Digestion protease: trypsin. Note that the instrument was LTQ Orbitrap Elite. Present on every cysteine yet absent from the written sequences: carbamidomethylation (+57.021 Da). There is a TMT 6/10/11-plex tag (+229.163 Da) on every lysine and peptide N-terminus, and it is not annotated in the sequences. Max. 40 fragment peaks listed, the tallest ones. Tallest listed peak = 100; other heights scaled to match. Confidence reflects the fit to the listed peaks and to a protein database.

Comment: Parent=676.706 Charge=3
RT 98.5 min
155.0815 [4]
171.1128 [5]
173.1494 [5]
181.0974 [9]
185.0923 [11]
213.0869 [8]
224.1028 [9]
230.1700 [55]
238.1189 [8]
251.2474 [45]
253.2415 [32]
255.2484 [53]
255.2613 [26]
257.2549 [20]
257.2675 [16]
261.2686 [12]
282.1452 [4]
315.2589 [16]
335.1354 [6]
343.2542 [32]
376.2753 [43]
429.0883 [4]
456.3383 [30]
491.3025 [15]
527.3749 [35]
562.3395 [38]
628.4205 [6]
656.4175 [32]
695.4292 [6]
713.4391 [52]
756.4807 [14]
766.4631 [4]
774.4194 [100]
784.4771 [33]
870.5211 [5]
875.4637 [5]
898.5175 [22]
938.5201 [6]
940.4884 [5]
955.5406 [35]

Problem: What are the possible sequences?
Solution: {"IIAEGANGPTTPDADK": 0.99}

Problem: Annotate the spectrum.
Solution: y5 at 774.42, cleaved tag at 230.17, b5 at 713.44, y1 at 376.28, y3 at 562.34, b3 at 527.37, b8 at 955.54, b6 at 784.48, b4 at 656.42, b1 at 343.25, b2 at 456.34, b7 at 898.52, a1 at 315.26, y2 at 491.30, a6 at 756.48, internal-PD-CO at 185.09, internal-PD at 213.09, b5-H2O at 695.43, b8-NH3 at 938.52, a4 at 628.42, y6 at 875.46, a7 at 870.52, internal-GP at 155.08, b6-H2O at 766.46

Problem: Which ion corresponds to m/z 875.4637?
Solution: m/z: 875.4637 | Ion: y6 | Description: the last 6 residues (TPDADK), charge 1+